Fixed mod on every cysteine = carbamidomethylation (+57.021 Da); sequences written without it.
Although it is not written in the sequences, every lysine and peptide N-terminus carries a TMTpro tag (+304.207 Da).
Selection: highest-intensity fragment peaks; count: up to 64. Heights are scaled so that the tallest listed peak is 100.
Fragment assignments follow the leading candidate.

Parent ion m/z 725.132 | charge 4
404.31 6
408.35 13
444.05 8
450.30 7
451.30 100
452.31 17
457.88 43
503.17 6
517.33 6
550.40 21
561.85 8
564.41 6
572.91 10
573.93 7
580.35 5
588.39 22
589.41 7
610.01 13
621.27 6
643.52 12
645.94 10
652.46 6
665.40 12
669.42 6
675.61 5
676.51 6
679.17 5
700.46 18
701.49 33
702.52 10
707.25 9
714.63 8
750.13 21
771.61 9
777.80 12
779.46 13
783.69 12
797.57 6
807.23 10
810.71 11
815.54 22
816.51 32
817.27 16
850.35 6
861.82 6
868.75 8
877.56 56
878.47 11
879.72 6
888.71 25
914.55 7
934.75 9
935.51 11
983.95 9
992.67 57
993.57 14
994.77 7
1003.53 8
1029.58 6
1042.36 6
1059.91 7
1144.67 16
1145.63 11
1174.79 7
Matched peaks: 451.30: y1 +K; 550.40: y2 +V; 665.40: y3 +D; 779.46: y4 +N; 561.85: y7 2+ +N[Deamidated]DI; 643.52: y8 2+ +Y; 700.46: y9 2+ +N; 771.61: y11 2+ +AA; 877.56: y13 2+ +PD; 992.67: y15 2+ +DD; 404.31: b1 +V; 517.33: b2 +I; 588.39: b3 +A; 701.49: b4 +I; 815.54: b5 +N; 914.55: b6 +V; 457.88: b6 2+; 1029.58: b7 +D; 1144.67: b8 +D; 714.63: b11 2+ +PDA; 750.13: b12 2+ +A; 807.23: b13 2+ +N; 888.71: b14 2+ +Y; 1003.53: b16 2+ +N[Deamidated]D; 1174.79: b19 2+ +IND; 797.57: b5-H2O; 452.31: y1 isotope; 589.41: b3 isotope; 702.52: b4 isotope; 1145.63: b8 isotope
Putative IDs: {"VIAINVDDPDAANYN[Deamidated]DINDVK": "favoured", "VIAINVDDPDAAN[Deamidated]YNDINDVK": "outside chance"}
Localization is not certain.
Source protein: Inorganic pyrophosphatase (PPA1, Q15181) | Location: 156-176 | Protein's organism: Homo sapiens | Precursor neutral mass: 2896.499 Da

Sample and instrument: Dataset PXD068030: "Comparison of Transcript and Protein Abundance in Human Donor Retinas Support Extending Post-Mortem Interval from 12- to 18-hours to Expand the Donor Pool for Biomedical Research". The sample material stems from Homo sapiens. Experimental condition: material: retina (macular punch inferior to fovea); mixed in multiplex: post-mortem interval 12 h and 18 h, 7 donors; fraction: high pH fraction 22% acetonitrile. Proteins were subjected to digestion with trypsin. MS instrument: Orbitrap Eclipse | fragmentation: CID. Fragment tolerance: 0.5 m/z.